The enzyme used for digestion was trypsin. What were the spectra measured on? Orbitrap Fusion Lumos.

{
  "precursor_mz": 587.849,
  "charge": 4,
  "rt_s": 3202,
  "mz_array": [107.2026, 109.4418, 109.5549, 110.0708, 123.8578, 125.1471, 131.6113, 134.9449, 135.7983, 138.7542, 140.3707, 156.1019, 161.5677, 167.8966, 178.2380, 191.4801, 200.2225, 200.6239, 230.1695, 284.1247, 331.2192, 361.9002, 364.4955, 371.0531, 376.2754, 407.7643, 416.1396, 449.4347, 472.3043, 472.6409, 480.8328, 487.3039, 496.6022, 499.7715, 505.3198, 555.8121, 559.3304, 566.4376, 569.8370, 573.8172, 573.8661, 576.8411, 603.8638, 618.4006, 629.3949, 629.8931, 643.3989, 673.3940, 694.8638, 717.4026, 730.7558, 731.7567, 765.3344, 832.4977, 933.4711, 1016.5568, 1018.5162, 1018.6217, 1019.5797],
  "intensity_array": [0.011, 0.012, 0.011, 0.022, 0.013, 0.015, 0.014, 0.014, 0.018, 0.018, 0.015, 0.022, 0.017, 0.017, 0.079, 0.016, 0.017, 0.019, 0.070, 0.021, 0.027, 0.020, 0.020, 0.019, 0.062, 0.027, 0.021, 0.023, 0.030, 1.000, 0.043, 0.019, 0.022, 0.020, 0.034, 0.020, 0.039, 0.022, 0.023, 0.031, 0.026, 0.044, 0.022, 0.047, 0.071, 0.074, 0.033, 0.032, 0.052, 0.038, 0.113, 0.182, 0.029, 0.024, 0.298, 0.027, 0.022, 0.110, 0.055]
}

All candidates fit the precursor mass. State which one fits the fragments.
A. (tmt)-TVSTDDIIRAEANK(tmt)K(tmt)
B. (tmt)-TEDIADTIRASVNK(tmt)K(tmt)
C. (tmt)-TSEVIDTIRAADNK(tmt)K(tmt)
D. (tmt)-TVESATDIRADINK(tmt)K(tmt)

Candidate D, (tmt)-TVESATDIRADINK(tmt)K(tmt).

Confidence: 99%
Explained peaks: 230.1695 -> intact tag | 331.2192 -> b1 | 376.2754 -> y1 | 472.3043 -> int(NK(tmt)) | 472.6409 -> y8^3 | 480.8328 -> y4^2 | 559.3304 -> b3 | 573.8661 -> y6^2 | 643.3989 -> y7-NH3^2 | 673.3940 -> y14^3 | 694.8638 -> b11^2 | 717.4026 -> b5 | 933.4711 -> b7